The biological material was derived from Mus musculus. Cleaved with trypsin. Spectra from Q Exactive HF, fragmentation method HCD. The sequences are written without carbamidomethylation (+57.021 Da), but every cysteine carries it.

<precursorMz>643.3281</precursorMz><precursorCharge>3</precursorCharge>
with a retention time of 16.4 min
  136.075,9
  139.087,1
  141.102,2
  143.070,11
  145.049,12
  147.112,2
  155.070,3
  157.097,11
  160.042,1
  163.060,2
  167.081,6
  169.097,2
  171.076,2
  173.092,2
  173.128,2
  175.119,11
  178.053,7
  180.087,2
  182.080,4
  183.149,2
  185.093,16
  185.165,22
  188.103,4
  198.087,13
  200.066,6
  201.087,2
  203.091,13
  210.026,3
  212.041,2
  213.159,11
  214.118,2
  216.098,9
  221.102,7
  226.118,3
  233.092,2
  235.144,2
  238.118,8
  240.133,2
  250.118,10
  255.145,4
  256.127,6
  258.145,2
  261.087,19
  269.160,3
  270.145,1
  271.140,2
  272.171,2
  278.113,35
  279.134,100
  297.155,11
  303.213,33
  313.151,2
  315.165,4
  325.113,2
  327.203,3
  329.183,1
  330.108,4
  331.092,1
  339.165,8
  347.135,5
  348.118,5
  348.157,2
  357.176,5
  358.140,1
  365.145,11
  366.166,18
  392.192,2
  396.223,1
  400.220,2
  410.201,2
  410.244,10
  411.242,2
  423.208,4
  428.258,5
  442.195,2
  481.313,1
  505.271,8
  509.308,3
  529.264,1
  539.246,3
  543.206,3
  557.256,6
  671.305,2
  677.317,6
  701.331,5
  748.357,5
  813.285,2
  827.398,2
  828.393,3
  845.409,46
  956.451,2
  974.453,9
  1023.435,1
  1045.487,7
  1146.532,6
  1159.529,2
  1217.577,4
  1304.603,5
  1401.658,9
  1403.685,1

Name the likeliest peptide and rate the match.
LVNTVPSATAEPAGDSDKR [very high, 99%]

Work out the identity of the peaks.
175.119 is y1, 185.165 is a2, 213.159 is b2, 226.118 is PAG internal, 238.118 is PSA-H2O internal, 256.127 is PSA internal, 297.155 is VNT-H2O internal, 303.213 is y2, 315.165 is VNT internal, 327.203 is b3, 339.165 is y6^2+, 357.176 is PSAT internal, 366.166 is y7-NH3^2+, 423.208 is y8^2+, 505.271 is y4, 509.308 is b5-H2O, 543.206 is PAGDSD internal, 557.256 is PSATAE internal, 677.317 is y6, 701.331 is y14^2+, 748.357 is y7, 827.398 is y8-H2O, 845.409 is y8, 974.453 is y9, 1045.487 is y10, 1146.532 is y11, 1217.577 is y12, 1304.603 is y13, 1401.658 is y14